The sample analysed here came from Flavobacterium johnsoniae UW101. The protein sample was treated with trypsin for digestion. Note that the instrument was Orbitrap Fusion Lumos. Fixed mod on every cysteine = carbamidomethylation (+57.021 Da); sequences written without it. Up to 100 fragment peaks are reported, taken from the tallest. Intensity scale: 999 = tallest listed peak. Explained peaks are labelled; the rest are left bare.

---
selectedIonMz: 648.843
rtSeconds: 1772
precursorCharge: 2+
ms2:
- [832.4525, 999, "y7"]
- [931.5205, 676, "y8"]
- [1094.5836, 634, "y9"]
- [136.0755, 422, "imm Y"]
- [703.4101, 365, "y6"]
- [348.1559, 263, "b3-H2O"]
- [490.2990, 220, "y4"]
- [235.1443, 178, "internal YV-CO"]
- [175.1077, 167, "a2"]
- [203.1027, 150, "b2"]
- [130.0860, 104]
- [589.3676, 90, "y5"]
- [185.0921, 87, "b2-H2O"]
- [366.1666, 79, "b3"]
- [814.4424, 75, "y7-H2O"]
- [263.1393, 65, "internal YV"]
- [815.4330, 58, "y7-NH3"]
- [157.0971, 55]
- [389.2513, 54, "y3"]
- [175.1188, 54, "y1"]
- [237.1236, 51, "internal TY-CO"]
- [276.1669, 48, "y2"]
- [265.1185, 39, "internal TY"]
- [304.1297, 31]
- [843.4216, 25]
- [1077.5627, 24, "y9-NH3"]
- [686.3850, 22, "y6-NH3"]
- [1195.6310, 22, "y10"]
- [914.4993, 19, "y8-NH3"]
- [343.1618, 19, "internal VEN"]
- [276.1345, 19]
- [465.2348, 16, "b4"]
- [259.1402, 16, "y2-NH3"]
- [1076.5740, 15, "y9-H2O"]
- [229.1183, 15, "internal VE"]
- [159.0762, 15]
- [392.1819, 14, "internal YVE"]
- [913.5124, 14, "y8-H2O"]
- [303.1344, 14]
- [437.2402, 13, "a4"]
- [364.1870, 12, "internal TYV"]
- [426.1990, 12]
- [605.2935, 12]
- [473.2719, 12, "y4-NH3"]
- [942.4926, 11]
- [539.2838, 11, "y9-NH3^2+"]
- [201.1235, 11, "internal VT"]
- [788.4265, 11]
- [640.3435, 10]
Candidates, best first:
- TTYVENVTLTR, 99%
Chemical formula: C56H93N15O20
Calculated monoisotopic mass: 1295.6721 Da
Bond coverage: 10 of 10
Species: Flavobacterium johnsoniae
Order taken from the database: none